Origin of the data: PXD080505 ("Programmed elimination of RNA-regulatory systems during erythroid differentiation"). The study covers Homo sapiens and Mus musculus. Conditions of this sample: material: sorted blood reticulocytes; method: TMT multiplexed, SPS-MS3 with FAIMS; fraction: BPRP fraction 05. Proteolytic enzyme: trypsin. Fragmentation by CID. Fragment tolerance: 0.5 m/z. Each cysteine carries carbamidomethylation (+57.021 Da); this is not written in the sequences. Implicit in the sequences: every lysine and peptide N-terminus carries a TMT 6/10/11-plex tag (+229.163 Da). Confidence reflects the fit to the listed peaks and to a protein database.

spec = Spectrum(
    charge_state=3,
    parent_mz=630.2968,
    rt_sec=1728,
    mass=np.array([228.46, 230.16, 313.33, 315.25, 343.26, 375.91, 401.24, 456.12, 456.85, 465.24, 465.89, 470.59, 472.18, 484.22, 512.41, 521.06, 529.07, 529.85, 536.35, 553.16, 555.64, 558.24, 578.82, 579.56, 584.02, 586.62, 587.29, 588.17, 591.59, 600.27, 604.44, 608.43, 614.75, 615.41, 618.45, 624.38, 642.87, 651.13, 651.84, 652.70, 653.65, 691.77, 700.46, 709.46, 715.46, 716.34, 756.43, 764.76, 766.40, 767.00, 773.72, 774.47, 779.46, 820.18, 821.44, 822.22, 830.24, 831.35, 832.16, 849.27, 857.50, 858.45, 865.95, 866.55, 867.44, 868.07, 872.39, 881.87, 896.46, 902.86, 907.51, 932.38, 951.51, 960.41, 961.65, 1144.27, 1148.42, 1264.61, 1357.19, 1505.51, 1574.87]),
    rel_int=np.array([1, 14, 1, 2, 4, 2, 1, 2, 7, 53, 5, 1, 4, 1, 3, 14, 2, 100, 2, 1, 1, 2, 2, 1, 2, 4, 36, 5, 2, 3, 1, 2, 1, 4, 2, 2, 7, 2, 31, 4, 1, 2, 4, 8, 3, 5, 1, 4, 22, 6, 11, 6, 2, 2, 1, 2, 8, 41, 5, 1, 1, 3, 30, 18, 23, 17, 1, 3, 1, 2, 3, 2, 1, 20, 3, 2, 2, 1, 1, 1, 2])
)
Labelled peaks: y2+ +CK at 536.35, y4+ +GW at 779.46, y5+ +Q at 907.51, y6++ +E(na) at 529.85, y8++ +ED at 651.84, y9++ +D at 709.46, y10++ +E at 773.72, b1+ +I at 343.26, b2+ +E at 472.18, b4+ +DE at 716.34, b5+ +D at 831.35, y8-H2O++ at 642.87, y9-H2O++ at 700.46, y10-H2O++ at 764.76, a1+ at 315.25, y6-H2O++ or y6-NH3++ at 521.06, b3+ or y7++ at 587.29, b5+ isotope at 832.16
Hits: {"IEDEDEQGWCK + a sodium ion in place of a proton (+21.982 Da) (site open)": "strong"}
Protein: Protein kinase C and casein kinase substrate in neurons protein 2 (Pacsin2, Q9WVE8)
Position in protein: 456-466
Precursor neutral mass: 1887.869 Da